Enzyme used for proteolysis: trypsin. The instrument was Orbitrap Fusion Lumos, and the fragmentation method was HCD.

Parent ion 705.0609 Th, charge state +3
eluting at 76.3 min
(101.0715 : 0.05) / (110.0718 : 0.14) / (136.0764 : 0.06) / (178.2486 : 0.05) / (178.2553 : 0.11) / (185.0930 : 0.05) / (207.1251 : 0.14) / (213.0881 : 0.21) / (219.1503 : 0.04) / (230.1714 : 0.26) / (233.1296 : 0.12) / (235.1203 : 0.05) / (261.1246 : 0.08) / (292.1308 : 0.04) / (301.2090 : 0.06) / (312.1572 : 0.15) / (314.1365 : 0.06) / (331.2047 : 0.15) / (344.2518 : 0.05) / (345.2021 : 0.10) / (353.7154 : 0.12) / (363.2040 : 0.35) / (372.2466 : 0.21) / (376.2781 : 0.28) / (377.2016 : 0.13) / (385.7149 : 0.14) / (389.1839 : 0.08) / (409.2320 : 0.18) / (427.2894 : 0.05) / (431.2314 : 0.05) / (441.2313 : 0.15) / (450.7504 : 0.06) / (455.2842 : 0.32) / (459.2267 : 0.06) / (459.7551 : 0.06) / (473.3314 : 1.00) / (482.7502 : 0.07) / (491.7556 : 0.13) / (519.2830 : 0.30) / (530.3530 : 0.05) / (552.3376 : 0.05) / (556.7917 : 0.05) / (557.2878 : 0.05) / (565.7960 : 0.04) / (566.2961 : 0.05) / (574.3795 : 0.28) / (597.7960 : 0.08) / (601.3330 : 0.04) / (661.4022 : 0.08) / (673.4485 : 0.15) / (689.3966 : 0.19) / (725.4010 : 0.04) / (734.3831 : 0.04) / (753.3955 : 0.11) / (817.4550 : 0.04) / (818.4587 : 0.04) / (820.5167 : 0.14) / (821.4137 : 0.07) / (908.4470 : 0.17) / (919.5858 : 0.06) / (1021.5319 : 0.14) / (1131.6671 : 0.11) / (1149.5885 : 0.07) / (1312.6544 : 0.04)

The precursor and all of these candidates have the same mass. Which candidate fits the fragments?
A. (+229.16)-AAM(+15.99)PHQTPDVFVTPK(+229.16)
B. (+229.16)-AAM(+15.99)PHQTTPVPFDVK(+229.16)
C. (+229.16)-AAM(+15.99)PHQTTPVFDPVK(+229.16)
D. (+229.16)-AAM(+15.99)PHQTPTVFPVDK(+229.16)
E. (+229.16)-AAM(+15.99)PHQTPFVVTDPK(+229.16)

A, i.e. (+229.16)-AAM(+15.99)PHQTPDVFVTPK(+229.16). Matching b and y ions: 15 for A, 9 for B, 9 for C, 9 for D and 12 for E.

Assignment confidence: 99%
Fragment assignments:
y2	473.3314
b3-CH4SO	455.2842
b3	519.2830
y1	376.2781
y3	574.3795
cleaved tag	230.1714
b2	372.2466
int. PD	213.0881
b5-CH4SO	689.3966
y4	673.4485
b6^2	441.2313
int. PDV	312.1572
int. PH-CO	207.1251
immonium H	110.0718
y5	820.5167
b5^2	377.2016
b7^2	491.7556
b5	753.3955
y8	1131.6671
b9^2	597.7960
b7-H2O^2	482.7502
b1	301.2090
int. TPD	314.1365
int. PDVF	459.2267
y6	919.5858
immonium Q	101.0715
int. PD-CO	185.0930
int. PH	235.1203
a2	344.2518
b4-CH4SO	552.3376
b6-CH4SO 13C	818.4587
b6-CH4SO	817.4550
a5	725.4010